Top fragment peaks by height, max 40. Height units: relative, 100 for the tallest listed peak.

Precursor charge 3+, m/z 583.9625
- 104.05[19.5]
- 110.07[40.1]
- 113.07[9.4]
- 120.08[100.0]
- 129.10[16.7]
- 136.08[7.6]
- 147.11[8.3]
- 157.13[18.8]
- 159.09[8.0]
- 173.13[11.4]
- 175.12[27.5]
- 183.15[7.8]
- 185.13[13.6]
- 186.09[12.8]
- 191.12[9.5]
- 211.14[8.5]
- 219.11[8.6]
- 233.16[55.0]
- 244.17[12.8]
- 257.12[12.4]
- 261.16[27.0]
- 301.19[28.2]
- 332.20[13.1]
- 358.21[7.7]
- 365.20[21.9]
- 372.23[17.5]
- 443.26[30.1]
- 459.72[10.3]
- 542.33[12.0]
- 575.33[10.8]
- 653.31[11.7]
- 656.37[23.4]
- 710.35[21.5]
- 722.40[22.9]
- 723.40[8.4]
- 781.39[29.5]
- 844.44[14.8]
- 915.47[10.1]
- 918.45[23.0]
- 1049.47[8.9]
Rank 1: LFAIANAMHAGYTVDR (confident, 99%)
PTMs: none | Elemental formula: C78H120N22O22S | Error: -0.7 ppm | Intensity explained: 60% | Bond coverage: 7 of 15 | Protein's organism: Neurospora crassa | Residues whose order the peaks leave open: L1-F2, I4-A7, G11-D15
Peak labels: 104.05 -> immonium M, 110.07 -> immonium H, 120.08 -> immonium F, 136.08 -> immonium Y, 157.13 -> int. AI-CO, 175.12 -> y1, 185.13 -> int. AI, 186.09 -> int. AN, 191.12 -> int. FA-CO, 219.11 -> int. FA, 233.16 -> a2, 257.12 -> int. ANA, 261.16 -> b2, 332.20 -> b3, 459.72 -> y8^2, 710.35 -> y6, 781.39 -> y7, 918.45 -> y8, 1049.47 -> y9

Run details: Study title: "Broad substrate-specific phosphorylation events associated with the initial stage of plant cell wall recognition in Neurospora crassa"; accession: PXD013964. The biological source of the sample is Neurospora crassa. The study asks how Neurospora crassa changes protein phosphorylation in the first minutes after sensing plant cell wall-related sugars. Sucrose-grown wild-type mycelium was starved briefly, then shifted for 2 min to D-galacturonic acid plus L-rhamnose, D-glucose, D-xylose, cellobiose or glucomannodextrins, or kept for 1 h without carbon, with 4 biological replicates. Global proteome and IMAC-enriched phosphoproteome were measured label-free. Recorded for this sample: strain: FGSC 2489; genotype: wild type; medium: Vogel's salts, pre-grown on 2% sucrose; treatment: D-xylose; dose: 2 mM; time: 2 minute. Digestion was done with trypsin. The spectra were recorded on Q Exactive.